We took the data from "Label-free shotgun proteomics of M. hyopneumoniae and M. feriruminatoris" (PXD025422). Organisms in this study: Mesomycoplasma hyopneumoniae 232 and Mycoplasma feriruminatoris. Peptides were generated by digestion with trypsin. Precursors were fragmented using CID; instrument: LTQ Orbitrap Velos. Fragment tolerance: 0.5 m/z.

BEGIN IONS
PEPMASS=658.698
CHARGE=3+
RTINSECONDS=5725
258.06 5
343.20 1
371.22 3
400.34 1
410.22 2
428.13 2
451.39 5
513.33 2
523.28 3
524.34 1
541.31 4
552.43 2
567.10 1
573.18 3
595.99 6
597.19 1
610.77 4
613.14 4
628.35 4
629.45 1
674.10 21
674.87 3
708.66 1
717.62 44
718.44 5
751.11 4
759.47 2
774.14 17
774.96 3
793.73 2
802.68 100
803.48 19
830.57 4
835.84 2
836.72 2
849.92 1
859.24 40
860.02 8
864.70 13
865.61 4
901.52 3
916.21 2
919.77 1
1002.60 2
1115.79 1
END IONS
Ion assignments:
b(3): 258.06
b(4): 371.22
b(5)-H2O: 410.22
y(8) 2+: 451.39
b(6)-H2O: 523.28
b(6)-H2O isotope: 524.34
b(6): 541.31
y(10) 2+: 552.43
y(11) 2+: 595.99
b(7): 628.35
b(7) isotope: 629.45
y(13) 2+: 674.10
y(14) 2+: 717.62
y(15) 2+: 774.14
y(16) 2+: 802.68
y(17) 2+: 859.24
y(8): 901.52
Hits: {"SGLLGLSGVSSDLRDVISAK": "90%"}
Mods: none
Calculated mass: 1973.0793 Da
Explained intensity: 73%
Species: Mesomycoplasma hyopneumoniae
Measured neutral mass: 1973.072 Da